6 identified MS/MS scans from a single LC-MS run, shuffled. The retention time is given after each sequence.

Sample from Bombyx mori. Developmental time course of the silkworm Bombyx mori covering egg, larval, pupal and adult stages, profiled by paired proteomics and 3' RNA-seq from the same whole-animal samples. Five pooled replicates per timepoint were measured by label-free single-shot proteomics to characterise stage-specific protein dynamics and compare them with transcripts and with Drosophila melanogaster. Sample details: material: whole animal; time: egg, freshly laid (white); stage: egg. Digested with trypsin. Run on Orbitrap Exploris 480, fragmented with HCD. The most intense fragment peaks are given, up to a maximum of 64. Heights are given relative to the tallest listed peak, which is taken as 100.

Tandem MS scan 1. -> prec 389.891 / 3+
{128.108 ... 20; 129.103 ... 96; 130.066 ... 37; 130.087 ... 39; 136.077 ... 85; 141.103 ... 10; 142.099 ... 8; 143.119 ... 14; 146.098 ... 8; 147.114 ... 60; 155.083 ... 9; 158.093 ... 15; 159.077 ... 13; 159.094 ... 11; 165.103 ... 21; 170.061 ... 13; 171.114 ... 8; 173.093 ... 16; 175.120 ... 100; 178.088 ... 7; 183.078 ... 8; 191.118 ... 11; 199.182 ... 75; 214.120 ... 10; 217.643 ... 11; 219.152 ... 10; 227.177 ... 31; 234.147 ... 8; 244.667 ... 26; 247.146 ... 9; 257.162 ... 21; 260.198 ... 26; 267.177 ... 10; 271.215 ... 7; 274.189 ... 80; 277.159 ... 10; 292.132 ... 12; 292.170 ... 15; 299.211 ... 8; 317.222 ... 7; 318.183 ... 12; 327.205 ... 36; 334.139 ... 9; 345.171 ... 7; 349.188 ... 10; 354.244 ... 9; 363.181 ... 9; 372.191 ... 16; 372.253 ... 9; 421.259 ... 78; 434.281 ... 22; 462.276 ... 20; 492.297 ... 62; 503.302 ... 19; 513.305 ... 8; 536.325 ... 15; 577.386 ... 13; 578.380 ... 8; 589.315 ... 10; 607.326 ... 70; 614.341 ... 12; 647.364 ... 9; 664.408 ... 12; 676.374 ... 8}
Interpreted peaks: y(1) +R 175.12 | y(2) +V 274.19 | y(3) +F 421.26 | y(4) +A 492.30 | y(5) +D 607.33 | b(2) +YK 292.17 | b(3) +G 349.19 | b(4) +I 462.28 | b(6) +VD 676.37 | y(1)-NH3 158.09 | y(2)-NH3 257.16 | y(5)-H2O 589.32 | a(4) 434.28 | int(KGI) 299.21 | int(AFV) 318.18 | Imm-Y 136.08
Putative peptide: YKGIVDAFVR
Assignment confidence: high
Lower-ranked matches: none close
Recorded at 76.4 min

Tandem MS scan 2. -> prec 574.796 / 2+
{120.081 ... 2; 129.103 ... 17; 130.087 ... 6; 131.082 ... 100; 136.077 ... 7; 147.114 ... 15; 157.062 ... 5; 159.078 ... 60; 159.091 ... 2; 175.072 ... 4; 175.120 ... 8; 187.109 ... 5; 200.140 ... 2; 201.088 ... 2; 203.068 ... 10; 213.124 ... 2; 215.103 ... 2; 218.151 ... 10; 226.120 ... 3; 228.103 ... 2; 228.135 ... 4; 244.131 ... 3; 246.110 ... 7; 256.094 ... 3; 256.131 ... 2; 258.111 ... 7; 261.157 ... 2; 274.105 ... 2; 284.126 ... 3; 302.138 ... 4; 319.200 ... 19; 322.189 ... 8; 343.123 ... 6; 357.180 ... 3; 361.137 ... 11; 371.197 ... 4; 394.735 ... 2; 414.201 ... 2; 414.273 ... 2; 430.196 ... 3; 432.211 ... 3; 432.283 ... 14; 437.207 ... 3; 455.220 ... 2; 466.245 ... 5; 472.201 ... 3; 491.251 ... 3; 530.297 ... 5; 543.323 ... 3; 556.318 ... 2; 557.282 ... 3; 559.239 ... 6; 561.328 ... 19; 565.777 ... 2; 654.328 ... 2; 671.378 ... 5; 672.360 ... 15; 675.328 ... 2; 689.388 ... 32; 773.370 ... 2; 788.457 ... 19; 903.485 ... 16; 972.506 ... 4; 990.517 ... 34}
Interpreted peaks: y(1) +K 147.11 | y(2) +A 218.15 | y(3) +T 319.20 | y(4) +L 432.28 | y(5) +E 561.33 | y(6) +Q 689.39 | y(7) +V 788.46 | y(7)^2 394.74 | y(8) +D 903.49 | y(9) +S 990.52 | b(2) +SA 159.08 | b(3) +S 246.11 | b(4) +D 361.14 | y(1)-H2O 129.10 | y(1)-NH3 130.09 | y(2)-H2O 200.14 | y(4)-H2O 414.27 | y(5)-H2O 543.32 | y(6)-H2O 671.38 | y(6)-NH3 672.36 | y(9)-H2O 972.51 | b(4)-H2O 343.12 | a(2) 131.08 | int(SD-CO) 175.07 | int(DV-CO) 187.11 | int(SD) 203.07 | int(DV) 215.10 | int(VQ) 228.14 | int(ASD-H2O) 256.09 | int(QE) 258.11 | int(ASD) 274.11 | int(SDV-H2O) 284.13 | int(SDV) 302.14 | int(VQE) 357.18 | int(QEL) 371.20 | int(SDVQ) 430.20
Putative peptide: SASDVQELTAK
Assignment confidence: high
Lower-ranked matches: none close
Recorded at 44.3 min

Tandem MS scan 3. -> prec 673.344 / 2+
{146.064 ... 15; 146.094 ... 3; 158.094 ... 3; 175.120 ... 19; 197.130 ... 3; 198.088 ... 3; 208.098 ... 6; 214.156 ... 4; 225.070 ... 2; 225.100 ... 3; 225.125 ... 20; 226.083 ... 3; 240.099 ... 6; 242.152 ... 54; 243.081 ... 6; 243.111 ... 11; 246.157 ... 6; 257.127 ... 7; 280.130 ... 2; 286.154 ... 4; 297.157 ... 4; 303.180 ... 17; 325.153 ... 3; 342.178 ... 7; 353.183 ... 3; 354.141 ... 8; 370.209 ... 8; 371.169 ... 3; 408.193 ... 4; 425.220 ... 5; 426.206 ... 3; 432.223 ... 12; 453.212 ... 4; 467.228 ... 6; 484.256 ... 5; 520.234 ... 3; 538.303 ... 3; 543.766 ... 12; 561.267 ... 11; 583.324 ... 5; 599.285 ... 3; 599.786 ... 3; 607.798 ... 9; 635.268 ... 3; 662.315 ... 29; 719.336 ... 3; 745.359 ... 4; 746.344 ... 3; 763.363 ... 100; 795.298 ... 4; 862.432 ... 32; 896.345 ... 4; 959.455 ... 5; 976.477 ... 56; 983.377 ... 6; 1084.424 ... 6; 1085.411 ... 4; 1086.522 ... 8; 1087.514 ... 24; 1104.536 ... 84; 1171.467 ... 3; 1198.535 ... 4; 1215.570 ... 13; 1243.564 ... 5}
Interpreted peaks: y(1) +R 175.12 | y(2) +Q 303.18 | y(3) +E 432.22 | y(4) +E 561.27 | y(5) +T 662.32 | y(6) +T 763.36 | y(7) +V 862.43 | y(8) +N 976.48 | y(9) +Q 1104.54 | b(2) +LQ 242.15 | b(3) +Q 370.21 | b(4) +N 484.26 | b(5) +V 583.32 | y(1)-NH3 158.09 | y(2)-NH3 286.15 | y(6)-H2O 745.36 | y(8)-NH3 959.46 | y(9)-H2O 1086.52 | y(9)-NH3 1087.51 | y(9)-H2O^2 543.77 | y(10)-NH3 1215.57 | y(10)-H2O^2 607.80 | b(2)-NH3 225.13 | b(3)-NH3 353.18 | b(4)-NH3 467.23 | a(2) 214.16 | int(QN) 243.11 | int(QQ) 257.13 | int(QNV) 342.18 | int(QQN) 371.17
Putative peptide: LQQNVTTEEQR
Assignment confidence: high
Lower-ranked matches: none close
Recorded at 30.6 min

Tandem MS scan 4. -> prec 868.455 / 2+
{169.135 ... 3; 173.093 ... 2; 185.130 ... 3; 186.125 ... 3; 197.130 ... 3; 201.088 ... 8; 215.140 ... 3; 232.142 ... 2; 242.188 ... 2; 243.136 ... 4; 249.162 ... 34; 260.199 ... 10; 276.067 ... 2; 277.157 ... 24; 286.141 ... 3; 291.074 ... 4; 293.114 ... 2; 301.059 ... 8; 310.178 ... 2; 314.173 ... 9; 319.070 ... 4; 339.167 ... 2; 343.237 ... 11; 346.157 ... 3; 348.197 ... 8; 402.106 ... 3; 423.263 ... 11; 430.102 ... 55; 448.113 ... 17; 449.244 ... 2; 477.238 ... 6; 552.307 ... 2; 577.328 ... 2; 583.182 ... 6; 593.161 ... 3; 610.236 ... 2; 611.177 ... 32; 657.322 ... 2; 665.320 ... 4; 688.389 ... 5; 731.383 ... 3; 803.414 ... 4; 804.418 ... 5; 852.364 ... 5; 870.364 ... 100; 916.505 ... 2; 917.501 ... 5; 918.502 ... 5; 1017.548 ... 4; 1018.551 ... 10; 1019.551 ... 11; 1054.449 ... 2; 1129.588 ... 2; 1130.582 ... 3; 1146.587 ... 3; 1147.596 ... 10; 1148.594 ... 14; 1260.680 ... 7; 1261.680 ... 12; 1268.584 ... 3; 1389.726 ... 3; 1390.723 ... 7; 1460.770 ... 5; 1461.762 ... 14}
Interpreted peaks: y(3) +PVK 343.24 | y(6) +C[+57.0215]GK 688.39 | y(7) +D 803.41 | y(8) +L 916.51 | y(9) +T 1017.55 | y(10) +E 1146.59 | b(2) +YL 277.16 | b(3) +A 348.20 | b(4) +E 477.24 | a(2) 249.16 | a(4) 449.24
Putative peptide: YLAELETLDC[+57.0215]GKPVK
Assignment confidence: high
Lower-ranked matches: none close
Recorded at 78.3 min

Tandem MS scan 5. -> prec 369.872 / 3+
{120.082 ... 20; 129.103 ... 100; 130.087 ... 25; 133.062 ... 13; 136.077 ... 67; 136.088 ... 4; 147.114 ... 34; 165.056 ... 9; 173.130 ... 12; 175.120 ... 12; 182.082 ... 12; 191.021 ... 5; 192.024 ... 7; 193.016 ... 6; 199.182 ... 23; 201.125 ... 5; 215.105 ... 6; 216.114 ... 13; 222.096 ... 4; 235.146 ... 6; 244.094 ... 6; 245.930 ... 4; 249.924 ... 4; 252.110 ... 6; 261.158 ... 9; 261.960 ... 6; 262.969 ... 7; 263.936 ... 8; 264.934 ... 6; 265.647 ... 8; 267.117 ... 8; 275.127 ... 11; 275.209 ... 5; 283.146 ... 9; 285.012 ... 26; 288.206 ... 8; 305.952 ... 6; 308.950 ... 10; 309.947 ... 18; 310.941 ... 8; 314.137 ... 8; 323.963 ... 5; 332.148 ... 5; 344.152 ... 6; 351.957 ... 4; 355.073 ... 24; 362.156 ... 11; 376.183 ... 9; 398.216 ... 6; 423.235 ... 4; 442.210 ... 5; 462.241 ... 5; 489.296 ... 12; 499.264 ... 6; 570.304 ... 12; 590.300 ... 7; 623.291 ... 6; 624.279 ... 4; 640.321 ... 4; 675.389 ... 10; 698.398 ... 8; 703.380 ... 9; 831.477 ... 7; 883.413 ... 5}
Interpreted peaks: y(1) +K 147.11 | y(4) +HNT 499.26 | y(5) +A 570.30 | y(6) +K 698.40 | y(7)^2 +F 423.24 | y(1)-H2O 129.10 | y(1)-NH3 130.09 | a(2) 235.15 | Imm-F 120.08 | Imm-Y 136.08
Putative peptide: VYFKAHNTK
Assignment confidence: high
Lower-ranked matches: none close
Recorded at 22.1 min

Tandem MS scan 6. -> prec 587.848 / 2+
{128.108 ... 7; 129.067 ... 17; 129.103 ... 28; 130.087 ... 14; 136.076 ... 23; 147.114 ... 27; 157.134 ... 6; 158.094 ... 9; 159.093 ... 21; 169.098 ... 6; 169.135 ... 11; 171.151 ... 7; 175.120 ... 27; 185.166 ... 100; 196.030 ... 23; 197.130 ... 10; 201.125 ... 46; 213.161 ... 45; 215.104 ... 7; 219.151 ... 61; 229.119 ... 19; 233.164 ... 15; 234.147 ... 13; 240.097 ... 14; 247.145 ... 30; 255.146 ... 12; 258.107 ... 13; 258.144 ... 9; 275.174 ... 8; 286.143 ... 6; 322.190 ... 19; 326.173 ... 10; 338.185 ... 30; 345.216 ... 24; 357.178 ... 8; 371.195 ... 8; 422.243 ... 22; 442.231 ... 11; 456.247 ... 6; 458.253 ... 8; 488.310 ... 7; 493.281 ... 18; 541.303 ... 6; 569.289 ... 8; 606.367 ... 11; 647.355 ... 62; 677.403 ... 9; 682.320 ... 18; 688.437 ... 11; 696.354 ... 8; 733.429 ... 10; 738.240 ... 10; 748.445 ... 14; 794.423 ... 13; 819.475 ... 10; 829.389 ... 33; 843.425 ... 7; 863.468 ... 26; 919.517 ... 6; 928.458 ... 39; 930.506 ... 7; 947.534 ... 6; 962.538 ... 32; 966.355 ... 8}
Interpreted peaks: y(1) +K 147.11 | y(2) +Q 275.17 | y(3) +F 422.24 | y(4) +A 493.28 | y(5) +L 606.37 | y(6) +A 677.40 | y(7) +A 748.45 | y(8) +D 863.47 | y(9) +V 962.54 | b(2) +LV 213.16 | y(1)-H2O 129.10 | y(1)-NH3 130.09 | y(2)-NH3 258.14 | a(2) 185.17 | int(VDA) 286.14 | int(VDAA) 357.18 | int(DAAL) 371.20
Putative peptide: LVVDAALAFQK
Assignment confidence: high
Lower-ranked matches: none close
Recorded at 93.4 min